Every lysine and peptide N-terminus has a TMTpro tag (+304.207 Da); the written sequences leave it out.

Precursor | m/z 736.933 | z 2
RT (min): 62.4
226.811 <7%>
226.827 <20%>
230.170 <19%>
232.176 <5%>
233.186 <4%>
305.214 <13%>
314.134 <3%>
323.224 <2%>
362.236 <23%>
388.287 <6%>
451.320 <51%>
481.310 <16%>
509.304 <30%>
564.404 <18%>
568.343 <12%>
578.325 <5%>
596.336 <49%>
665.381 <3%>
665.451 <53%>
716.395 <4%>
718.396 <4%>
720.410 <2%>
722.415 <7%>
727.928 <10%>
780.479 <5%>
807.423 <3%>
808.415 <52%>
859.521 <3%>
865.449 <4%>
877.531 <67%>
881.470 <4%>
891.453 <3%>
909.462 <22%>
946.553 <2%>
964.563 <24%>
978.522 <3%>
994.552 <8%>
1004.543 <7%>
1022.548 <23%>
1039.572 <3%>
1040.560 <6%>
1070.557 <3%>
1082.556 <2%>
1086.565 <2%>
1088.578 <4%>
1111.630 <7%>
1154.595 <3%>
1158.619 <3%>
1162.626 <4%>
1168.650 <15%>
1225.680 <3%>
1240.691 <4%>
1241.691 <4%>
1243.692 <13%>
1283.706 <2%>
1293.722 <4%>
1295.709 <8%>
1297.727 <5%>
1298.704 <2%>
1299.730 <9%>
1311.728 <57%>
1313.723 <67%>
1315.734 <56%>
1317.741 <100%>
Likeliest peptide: GFSPDTLK
Match probability: 99%
Modified residues: only the fixed ones | Cleavages seen: 7 of 7 | Stretches of unproven order: none
Matched peaks:
| m/z | ion |
|---|---|
| 305.214 | intact tag |
| 314.134 | int PDT |
| 362.236 | b1 |
| 451.320 | y1 |
| 481.310 | a2 |
| 509.304 | b2 |
| 564.404 | y2 |
| 568.343 | a3 |
| 578.325 | b3-H2O |
| 596.336 | b3 |
| 665.451 | y3 |
| 727.928 | p-H2O++ |
| 780.479 | y4 |
| 808.415 | b5 |
| 859.521 | y5-H2O |
| 877.531 | y5 |
| 881.470 | a6 |
| 891.453 | b6-H2O |
| 909.462 | b6 |
| 946.553 | y6-H2O |
| 964.563 | y6 |
| 994.552 | a7 |
| 1004.543 | b7-H2O |
| 1022.548 | b7 |
| 1111.630 | y7 |

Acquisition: The sample was digested using trypsin. Recorded on Orbitrap Fusion Lumos.